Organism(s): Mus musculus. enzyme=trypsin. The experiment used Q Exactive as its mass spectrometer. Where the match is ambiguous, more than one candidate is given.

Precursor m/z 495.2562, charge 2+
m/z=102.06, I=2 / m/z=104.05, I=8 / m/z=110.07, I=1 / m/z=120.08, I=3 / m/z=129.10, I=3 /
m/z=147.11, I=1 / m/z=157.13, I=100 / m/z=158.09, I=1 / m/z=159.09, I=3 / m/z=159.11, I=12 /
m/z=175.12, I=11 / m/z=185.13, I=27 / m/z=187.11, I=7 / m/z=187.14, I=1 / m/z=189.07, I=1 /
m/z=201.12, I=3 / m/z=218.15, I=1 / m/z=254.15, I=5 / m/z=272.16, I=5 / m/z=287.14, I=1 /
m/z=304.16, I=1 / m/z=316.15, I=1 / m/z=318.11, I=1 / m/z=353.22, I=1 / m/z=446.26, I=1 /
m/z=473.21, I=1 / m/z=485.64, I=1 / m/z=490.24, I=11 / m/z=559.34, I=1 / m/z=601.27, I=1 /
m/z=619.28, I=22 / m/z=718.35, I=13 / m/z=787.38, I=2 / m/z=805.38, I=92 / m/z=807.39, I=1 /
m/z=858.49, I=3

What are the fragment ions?
ion	m/z
a2	157.13
y6	805.38
b2	185.13
y4	619.28
y5	718.35
int(SV-CO)	159.11
y1	175.12
y3	490.24
int(SV)	187.11
b3-H2O	254.15
b3	272.16
imm. W	159.09
int(IS)	201.12
imm. E	102.06
y6-H2O	787.38
y1-NH3	158.09
y2-NH3	287.14
y2	304.16
int(SVE)	316.15
b4-H2O	353.22
y3-NH3	473.21
y4-H2O	601.27

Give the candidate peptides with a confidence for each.
AISVEWER
Confidence in the match: almost certain
Competing matches: none close

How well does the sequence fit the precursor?
Compared with the calculated m/z (495.2562), the error amounts to +0.1 ppm.